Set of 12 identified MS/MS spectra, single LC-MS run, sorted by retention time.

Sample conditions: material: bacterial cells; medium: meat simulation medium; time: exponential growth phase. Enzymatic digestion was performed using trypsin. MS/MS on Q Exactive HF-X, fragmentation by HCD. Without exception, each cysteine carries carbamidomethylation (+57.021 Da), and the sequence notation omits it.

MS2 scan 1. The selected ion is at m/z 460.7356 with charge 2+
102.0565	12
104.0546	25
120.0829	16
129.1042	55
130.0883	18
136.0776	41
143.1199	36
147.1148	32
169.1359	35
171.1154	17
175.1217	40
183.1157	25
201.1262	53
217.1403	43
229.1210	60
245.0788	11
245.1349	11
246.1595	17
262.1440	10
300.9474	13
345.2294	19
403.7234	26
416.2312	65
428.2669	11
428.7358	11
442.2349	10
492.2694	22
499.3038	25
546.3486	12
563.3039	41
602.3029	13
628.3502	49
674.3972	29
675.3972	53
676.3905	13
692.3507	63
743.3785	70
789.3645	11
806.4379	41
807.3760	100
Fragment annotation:
E immonium 102.0565
M immonium 104.0546
y1 175.1217
a2 201.1262
b2 229.1210
y2 246.1595
y3 345.2294
y4-CH4SO 428.2669
precursor-CH4SO++ 428.7358
y4 492.2694
y5-CH4SO 499.3038
y5 563.3039
y6-CH4SO 628.3502
y6 692.3507
y7-CH4SO 743.3785
y7-H2O 789.3645
y7 807.3760
Peptide: IDEAM[Oxidation]VAR
Match probability: 0.99

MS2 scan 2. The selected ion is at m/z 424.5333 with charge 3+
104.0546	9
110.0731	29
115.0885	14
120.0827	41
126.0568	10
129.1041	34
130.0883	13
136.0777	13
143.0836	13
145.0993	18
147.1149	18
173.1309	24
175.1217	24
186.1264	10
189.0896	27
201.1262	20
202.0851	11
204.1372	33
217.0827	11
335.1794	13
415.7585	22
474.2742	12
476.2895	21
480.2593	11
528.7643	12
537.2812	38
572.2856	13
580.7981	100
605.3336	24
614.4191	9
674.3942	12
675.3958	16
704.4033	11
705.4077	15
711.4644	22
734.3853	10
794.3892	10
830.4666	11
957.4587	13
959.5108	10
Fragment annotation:
F immonium 120.0827
y1 175.1217
a2 189.0896
b2 217.0827
y6 794.3892
Peptide: SEFNNDDFKR
Match probability: 0.90

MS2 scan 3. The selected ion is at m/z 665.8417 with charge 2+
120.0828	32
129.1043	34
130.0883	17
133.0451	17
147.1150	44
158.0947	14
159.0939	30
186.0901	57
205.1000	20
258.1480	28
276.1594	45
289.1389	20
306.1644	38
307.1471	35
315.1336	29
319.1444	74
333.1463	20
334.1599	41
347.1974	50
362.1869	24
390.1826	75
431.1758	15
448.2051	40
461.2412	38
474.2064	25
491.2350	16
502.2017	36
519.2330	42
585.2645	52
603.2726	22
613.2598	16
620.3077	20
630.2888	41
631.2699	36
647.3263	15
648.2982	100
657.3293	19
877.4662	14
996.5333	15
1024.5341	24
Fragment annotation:
F immonium 120.0828
y1-NH3 130.0883
y1 147.1150
y2 307.1471
precursor-NH3++ 657.3293
b8 877.4662
b9 1024.5341
Peptide: RLYNSVSGFCK
Match probability: 0.90

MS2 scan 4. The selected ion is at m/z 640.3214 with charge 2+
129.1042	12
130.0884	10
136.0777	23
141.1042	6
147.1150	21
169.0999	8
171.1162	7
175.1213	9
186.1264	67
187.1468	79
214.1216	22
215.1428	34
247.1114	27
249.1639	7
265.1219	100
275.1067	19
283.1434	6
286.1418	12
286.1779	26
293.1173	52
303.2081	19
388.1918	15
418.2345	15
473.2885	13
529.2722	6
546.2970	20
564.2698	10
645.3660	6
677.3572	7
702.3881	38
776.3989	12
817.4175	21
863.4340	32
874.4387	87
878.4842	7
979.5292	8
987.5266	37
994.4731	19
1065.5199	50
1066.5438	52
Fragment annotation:
y1-H2O 129.1042
y1-NH3 130.0884
Y immonium 136.0777
y1 147.1150
int. LG 171.1162
a2 265.1219
b2-H2O 275.1067
int. LGD 286.1418
y3-NH3 286.1779
b2 293.1173
y3 303.2081
b3-H2O 388.1918
y4 418.2345
y5-NH3 529.2722
y5 546.2970
y6 645.3660
y7 702.3881
y8 817.4175
y9 874.4387
y10 987.5266
Peptide: EYLGDGVQDGVK
Match probability: 0.99
Likely also present: TIAMSSTDGLQR, charge 2, m/z 640.33; its peaks: y1 175.1213, b2 215.1428, y4 473.2885, y7 776.3989, y8 863.4340, y9 994.4731, y10 1065.5199

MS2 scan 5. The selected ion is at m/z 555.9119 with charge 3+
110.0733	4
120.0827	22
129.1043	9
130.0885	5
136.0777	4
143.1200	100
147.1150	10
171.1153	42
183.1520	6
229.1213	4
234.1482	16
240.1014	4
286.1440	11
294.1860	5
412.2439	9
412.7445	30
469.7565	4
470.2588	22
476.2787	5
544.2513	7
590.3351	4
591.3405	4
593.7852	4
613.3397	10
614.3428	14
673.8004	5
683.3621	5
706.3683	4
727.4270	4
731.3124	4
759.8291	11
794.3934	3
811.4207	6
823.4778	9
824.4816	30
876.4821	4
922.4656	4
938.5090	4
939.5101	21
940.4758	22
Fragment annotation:
F immonium 120.0827
Y immonium 136.0777
y8++ 544.2513
y9++ 593.7852
y10++ 673.8004
y11++ 731.3124
y12++ 759.8291
Peptide: FGDCVYSDDEFRR
Match probability: 0.90
Likely also present: GIDPIHLESK, charge 2, m/z 554.81; its peaks: y1 147.1150, b2 171.1153, y2 234.1482, b3 286.1440, y4 476.2787, y5 613.3397, y7 823.4778, y8 938.5090

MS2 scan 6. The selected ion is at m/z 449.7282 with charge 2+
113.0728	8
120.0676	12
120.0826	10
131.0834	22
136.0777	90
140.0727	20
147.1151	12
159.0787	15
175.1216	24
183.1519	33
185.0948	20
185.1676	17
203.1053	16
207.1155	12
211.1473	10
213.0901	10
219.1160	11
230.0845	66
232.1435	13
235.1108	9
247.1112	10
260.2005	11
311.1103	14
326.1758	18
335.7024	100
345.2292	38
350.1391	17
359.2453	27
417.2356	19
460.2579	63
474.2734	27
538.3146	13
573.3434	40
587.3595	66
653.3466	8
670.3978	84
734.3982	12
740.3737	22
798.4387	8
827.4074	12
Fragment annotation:
F immonium 120.0826
a2 131.0834
y1 147.1151
b2 159.0787
y2 260.2005
y4 538.3146
y5 653.3466
y6 740.3737
y7 827.4074
Peptide: ASSDFMIK
Match probability: 0.90
Likely also present: YM[Oxidation]IDALR, charge 2, m/z 449.24; its peaks: y1 175.1216, b2 311.1103, y3 359.2453, y4 474.2734, y5 587.3595, y6 734.3982

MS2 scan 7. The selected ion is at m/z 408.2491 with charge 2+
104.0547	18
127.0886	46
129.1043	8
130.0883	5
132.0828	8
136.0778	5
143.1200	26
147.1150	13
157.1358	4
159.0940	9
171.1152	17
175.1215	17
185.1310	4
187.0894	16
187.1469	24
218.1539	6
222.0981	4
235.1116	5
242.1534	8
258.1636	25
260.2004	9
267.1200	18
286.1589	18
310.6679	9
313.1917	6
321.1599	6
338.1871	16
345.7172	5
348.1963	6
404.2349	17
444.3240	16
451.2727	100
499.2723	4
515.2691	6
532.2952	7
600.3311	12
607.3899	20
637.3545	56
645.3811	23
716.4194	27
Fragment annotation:
y1-H2O 129.1043
y1-NH3 130.0883
a2 143.1200
y1 147.1150
W immonium 159.0940
b2 171.1152
y2 218.1539
int. ALQ 313.1917
y3 404.2349
int. ALQW 499.2723
y4-NH3 515.2691
y4 532.2952
y5 645.3811
y6 716.4194
Peptide: VALQWAK
Match probability: 0.99

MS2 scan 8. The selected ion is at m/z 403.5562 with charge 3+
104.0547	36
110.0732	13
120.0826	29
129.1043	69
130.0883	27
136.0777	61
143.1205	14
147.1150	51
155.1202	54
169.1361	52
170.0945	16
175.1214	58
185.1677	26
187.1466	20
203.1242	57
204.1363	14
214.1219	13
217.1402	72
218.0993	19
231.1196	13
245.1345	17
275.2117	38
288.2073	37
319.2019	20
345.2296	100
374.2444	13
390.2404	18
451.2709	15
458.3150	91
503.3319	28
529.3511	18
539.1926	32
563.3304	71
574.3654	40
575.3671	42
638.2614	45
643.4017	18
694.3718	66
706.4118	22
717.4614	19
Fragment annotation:
H immonium 110.0732
y1 175.1214
y2 288.2073
y3 345.2296
y4 458.3150
b5 539.1926
b6 638.2614
Peptide: DNGHDVIIGIR
Match probability: 0.99

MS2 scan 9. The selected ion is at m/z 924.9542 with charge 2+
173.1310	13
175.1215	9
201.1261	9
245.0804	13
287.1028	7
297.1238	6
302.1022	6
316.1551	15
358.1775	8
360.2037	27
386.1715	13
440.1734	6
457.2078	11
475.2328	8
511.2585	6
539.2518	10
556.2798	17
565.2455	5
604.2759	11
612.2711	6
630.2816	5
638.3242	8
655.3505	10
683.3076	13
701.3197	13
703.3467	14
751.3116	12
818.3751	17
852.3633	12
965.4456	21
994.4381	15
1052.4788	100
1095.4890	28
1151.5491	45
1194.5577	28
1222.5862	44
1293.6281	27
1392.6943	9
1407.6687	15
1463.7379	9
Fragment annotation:
y1 175.1215
b3 287.1028
a4 358.1775
b4 386.1715
b5 457.2078
b6-NH3 539.2518
b6 556.2798
y4 565.2455
b7-NH3 638.3242
b7 655.3505
y6 751.3116
y7 852.3633
y9 994.4381
y10 1095.4890
y11 1194.5577
y12 1293.6281
y13 1392.6943
y14 1463.7379
Peptide: GDNVAVVVTAATGETCER
Match probability: 0.99

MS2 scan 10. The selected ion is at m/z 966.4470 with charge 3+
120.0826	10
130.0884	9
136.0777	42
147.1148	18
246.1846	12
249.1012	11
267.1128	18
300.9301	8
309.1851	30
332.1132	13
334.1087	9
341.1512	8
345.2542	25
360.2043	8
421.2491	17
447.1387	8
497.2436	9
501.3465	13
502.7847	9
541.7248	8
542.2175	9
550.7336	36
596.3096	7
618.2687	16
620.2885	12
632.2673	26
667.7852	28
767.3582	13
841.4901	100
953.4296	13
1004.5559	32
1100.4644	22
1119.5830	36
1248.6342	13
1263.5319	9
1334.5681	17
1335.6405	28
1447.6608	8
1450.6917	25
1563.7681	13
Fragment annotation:
F immonium 120.0826
y1-NH3 130.0884
Y immonium 136.0777
y1 147.1148
y2 246.1846
b2-H2O 249.1012
b2 267.1128
int. DSE 332.1132
int. GEM[Oxidation] 334.1087
int. PNE 341.1512
y3 345.2542
y8++ 421.2491
int. DSED 447.1387
int. PNEGV 497.2436
y5 501.3465
y9++ 502.7847
b9-H2O++ 541.7248
b9-NH3++ 542.2175
b9++ 550.7336
int. PNEGVV 596.3096
b5 620.2885
b10++ 632.2673
b11++ 667.7852
b6 767.3582
y8 841.4901
b8 953.4296
y9 1004.5559
b9 1100.4644
y10 1119.5830
y11 1248.6342
b10 1263.5319
b11 1334.5681
b12 1447.6608
y13 1450.6917
y14 1563.7681
Peptide: EHPQQFGEM[Oxidation]YALDSEDYPNEGVVVK
Match probability: 0.99

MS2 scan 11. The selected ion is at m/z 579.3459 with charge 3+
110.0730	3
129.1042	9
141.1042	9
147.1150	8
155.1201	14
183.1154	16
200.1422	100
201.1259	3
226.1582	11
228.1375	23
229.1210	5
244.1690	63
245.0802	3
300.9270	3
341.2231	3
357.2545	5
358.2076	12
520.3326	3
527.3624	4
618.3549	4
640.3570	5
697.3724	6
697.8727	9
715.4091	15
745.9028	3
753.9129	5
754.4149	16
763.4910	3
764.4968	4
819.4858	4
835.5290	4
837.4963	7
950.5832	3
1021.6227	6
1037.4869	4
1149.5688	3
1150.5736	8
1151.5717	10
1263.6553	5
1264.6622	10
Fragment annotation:
y1-H2O 129.1042
y1 147.1150
y7++ 358.2076
y6 618.3549
y7 715.4091
b7-H2O 819.4858
b7 837.4963
b8 950.5832
b9 1021.6227
Peptide: ELIRPEVLAPAGTLEK
Match probability: 0.90
Likely also present: NILDEENAAHVGIIPK, charge 3, m/z 578.32; its peaks: b2 228.1375, y2 244.1690, b3 341.2231, y3 357.2545, y5 527.3624, y7 763.4910

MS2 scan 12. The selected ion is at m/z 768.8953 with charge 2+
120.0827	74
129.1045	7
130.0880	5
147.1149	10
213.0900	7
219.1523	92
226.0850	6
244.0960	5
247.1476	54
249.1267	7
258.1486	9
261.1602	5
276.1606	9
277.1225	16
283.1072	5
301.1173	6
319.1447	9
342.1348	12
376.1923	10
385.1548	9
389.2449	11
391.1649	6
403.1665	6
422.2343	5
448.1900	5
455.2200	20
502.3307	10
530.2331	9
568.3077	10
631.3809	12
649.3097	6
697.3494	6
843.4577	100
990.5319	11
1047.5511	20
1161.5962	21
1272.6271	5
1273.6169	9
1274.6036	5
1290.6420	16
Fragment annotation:
F immonium 120.0827
y1-H2O 129.1045
y1-NH3 130.0880
y1 147.1149
int. PD 213.0900
a2 219.1523
int. EN-H2O 226.0850
int. EN 244.0960
b2 247.1476
int. FE-CO 249.1267
y2-H2O 258.1486
y2 276.1606
int. FE 277.1225
int. ENG-H2O 283.1072
int. ENG 301.1173
int. NGF 319.1447
int. PDE 342.1348
b3 376.1923
y3 389.2449
int. FEN 391.1649
y7++ 422.2343
int. FENG 448.1900
int. PDEL 455.2200
y4 502.3307
b5-NH3 530.2331
int. PDELI 568.3077
y5 631.3809
int. PDELIE 697.3494
y7 843.4577
y8 990.5319
y9 1047.5511
y10 1161.5962
y11-H2O 1272.6271
y11-NH3 1273.6169
y11 1290.6420
Peptide: VFENGFPDELIEK
Match probability: 0.99